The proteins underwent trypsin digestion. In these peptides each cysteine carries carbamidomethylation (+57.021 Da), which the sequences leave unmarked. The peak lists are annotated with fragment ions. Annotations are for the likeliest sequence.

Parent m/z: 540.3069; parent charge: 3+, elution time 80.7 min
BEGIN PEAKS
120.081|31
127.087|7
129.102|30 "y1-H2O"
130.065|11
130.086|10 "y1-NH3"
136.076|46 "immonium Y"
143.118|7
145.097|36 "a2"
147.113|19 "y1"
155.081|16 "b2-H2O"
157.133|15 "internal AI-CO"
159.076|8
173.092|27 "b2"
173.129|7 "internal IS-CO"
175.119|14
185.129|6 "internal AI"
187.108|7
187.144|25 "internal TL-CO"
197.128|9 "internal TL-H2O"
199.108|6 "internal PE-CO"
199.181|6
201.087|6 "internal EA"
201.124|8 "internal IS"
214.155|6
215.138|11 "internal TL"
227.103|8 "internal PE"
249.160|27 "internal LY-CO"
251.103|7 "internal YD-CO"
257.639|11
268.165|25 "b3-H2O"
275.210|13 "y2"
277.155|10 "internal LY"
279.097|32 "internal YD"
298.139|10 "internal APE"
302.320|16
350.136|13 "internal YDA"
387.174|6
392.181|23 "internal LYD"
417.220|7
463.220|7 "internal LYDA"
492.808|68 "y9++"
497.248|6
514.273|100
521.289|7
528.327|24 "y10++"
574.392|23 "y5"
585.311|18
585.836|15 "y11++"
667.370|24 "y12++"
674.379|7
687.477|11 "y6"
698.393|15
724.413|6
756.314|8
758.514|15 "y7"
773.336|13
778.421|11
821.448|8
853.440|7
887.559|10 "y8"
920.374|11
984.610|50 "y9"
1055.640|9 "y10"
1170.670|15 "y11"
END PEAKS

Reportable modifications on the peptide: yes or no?
No, there is none to report.

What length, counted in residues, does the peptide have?
Its length is 15 residues.

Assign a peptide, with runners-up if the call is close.
1. ATLYDAPEAISLVKK (confidence 0.99)

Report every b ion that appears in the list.
b2.

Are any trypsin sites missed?
After K14; 1 in total.

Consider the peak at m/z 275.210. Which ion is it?
m/z 275.210: y2, the last 2 residues (KK), charge 1+.

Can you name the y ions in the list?
y1, y2, y5, y6, y7, y8, y9, y10, y11 and y12.